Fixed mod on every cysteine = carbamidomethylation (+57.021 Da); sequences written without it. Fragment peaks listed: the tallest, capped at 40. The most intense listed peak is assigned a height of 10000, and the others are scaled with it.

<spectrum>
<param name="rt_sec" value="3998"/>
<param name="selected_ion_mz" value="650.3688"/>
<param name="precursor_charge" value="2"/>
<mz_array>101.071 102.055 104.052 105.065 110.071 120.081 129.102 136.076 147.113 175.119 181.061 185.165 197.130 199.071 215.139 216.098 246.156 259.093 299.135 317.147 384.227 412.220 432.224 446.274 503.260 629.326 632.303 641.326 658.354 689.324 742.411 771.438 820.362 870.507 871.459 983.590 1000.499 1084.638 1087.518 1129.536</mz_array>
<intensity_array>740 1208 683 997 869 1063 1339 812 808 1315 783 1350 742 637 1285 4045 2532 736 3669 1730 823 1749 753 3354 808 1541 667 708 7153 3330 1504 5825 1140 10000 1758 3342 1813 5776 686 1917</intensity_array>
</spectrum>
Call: SQTIVLPDTGLR (high, 99%)
Modified residues: none
Chemical formula: C56H98N16O19
Mass error: +2.8 ppm
Bonds covered: 7 of 11
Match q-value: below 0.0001
Taxon: Toxoplasma gondii
Measured neutral mass: 1298.723 Da
Order taken from the database: S1-Q2, P7-D8, T9-L11
Peak identities: [(175.12, "y1"), (446.27, "y4"), (658.35, "y6"), (771.44, "y7"), (870.51, "y8"), (983.59, "y9"), (1084.64, "y10"), (216.10, "b2"), (317.15, "b3"), (641.33, "y6-NH3"), (199.07, "b2-NH3"), (299.14, "b3-H2O"), (412.22, "b4-H2O"), (197.13, "int(TI-H2O)"), (215.14, "int(TI)"), (101.07, "Imm-Q")]

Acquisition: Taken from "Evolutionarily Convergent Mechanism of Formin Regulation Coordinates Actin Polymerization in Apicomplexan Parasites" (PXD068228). Species: Toxoplasma gondii ME49. The sample: strain: ME49; extract: in-gel tryptic digest. The protease used was trypsin. Data were collected on Orbitrap Eclipse.